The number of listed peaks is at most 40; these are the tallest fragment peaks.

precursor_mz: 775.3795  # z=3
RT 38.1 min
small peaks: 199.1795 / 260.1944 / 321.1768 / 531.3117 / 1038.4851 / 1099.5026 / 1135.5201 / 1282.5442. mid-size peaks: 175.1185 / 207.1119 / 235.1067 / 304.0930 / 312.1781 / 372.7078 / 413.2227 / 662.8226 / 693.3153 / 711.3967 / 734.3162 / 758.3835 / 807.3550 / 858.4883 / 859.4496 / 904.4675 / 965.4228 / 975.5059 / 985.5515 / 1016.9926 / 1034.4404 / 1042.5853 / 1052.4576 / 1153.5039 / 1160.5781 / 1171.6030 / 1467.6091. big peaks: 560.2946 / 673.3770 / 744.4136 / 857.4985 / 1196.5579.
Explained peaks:
744.4136,y6
857.4985,y7
673.3770,y5
560.2946,y4
1042.5853,y9
175.1185,y1
413.2227,y3
207.1119,y3++
1467.6091,b15
1052.4576,b11
1171.6030,y10
807.3550,b8
985.5515,y8
372.7078,y6++
1153.5039,b12
1016.9926,y20++
965.4228,b10
1034.4404,b11-H2O
693.3153,b7
312.1781,y2
734.3162,b15++
1282.5442,b13
1135.5201,b12-H2O
Match: KYGGSAENTGSTEGQIALFTHR (99%)
Mods: none | Molecular formula: C99H154N30O35 | Calculated mass: 2323.1193 Da | Precursor mass error: -1.1 ppm | Intensity explained: 63% | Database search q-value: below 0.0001 | Protein match: Small ribosomal subunit protein uS15 (rpsO, A0A1H4JEU9) | Protein positions: 14-35 | Order not shown by the fragments: K1-Y2, G3-E7, T9-G10
Apparently also in the isolation window: VMIHQPM(ox)GGAQGQASDIEITAR, 3+, precursor 776.05. Ions: y8 904.4675, y9 975.5059, b10 1038.4851, y11 1160.5781

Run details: The sample was taken from Maribacter sp. MAR_2009_72. Sample conditions: strain: MAR_2009_72 (DSM 29384); material: cells; medium: HaHa_100V with 0.3 g/L casamino acids; treatment: galactose; dose: 2 g/L; time: harvest at OD600 0.25. Peptides were generated by digestion with trypsin. The measurements used Q Exactive HF as the mass spectrometer and HCD for fragmentation.